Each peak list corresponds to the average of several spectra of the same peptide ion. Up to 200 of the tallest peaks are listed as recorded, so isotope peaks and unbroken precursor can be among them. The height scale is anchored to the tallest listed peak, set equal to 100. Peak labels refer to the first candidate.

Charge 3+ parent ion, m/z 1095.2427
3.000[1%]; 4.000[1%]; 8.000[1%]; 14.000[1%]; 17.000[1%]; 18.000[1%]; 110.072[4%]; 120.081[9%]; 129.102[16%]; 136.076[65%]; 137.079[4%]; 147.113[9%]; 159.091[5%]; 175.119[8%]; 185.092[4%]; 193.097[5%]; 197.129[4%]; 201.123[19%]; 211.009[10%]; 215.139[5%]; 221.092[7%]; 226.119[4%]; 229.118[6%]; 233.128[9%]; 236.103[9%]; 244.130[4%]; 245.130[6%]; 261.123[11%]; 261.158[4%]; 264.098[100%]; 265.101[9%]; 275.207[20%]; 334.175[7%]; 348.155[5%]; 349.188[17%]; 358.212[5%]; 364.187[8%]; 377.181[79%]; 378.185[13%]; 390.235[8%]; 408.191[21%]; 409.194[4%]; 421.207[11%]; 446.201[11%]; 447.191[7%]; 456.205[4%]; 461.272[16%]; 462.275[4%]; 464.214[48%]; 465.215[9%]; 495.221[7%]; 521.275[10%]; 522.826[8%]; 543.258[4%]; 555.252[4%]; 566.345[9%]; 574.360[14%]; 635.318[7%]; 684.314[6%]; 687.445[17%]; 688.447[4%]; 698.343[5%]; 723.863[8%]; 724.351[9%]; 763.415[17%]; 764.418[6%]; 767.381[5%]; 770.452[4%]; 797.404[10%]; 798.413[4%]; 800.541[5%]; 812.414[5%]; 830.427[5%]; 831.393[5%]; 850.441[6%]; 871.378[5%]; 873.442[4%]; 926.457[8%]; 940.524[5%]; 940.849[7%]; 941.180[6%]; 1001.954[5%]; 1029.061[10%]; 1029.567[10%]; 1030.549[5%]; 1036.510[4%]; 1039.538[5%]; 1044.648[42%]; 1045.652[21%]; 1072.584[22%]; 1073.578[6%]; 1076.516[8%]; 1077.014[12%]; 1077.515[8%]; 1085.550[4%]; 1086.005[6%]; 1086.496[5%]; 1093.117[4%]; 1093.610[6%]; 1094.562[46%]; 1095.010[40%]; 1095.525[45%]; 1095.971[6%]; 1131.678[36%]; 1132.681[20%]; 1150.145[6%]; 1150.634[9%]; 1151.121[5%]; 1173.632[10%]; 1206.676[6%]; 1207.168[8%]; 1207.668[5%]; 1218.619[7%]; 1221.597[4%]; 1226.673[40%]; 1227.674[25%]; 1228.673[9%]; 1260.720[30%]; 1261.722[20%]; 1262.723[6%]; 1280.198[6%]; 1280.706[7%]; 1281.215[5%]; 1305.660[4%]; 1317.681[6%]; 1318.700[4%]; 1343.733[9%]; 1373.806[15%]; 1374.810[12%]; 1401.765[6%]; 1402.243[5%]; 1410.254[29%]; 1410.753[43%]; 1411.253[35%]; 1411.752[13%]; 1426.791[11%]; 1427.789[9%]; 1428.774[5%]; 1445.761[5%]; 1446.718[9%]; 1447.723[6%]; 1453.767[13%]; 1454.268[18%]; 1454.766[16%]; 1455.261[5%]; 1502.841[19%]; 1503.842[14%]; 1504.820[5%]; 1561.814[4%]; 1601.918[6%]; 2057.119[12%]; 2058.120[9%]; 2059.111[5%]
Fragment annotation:
| m/z | ion |
|---|---|
| 120.081 | immonium F |
| 129.102 | y1-H2O |
| 136.076 | immonium Y |
| 137.079 | immonium Y 13C |
| 147.113 | y1 |
| 193.097 | a2 |
| 221.092 | b2 |
| 275.207 | y2 |
| 334.175 | b3 |
| 348.155 | int SPY |
| 358.212 | int PFI |
| 364.187 | int YLS |
| 390.235 | y3 |
| 408.191 | int PYF |
| 409.194 | int PYF 13C |
| 421.207 | b4 |
| 456.205 | int PETGA |
| 461.272 | y4 |
| 462.275 | y4 13C |
| 495.221 | int SPYF |
| 521.275 | int PYFI |
| 522.826 | y9(2+) |
| 566.345 | y10(2+) |
| 574.360 | y5 |
| 635.318 | int PYFIN |
| 687.445 | y6 |
| 688.447 | y6 13C |
| 1029.061 | y19(2+) |
| 1029.567 | y19(2+) 13C |
| 1044.648 | y9 |
| 1045.652 | y9 13C |
| 1131.678 | y10 |
| 1132.681 | y10 13C |
| 1260.720 | y11 |
| 1261.722 | y11 13C |
| 1262.723 | y11 13C2 |
| 1373.806 | y12 |
| 1374.810 | y12 13C |
| 1502.841 | y13 |
| 1503.842 | y13 13C |
| 1601.918 | y14 |
| 2057.119 | y19 |
| 2058.120 | y19 13C |
| 2059.111 | y19 13C2 |
Assignment: GYLSPYFINK[Carboxy]PETGAVELESPFILLADKK, confident
Calculated monoisotopic mass: 3282.7064 Da
Bond coverage: 16 of 28
From protein: Chaperonin GroEL (groEL, P0A6F5)
Species: Escherichia coli

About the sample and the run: Sample organism: Escherichia coli. Frag. method: HCD.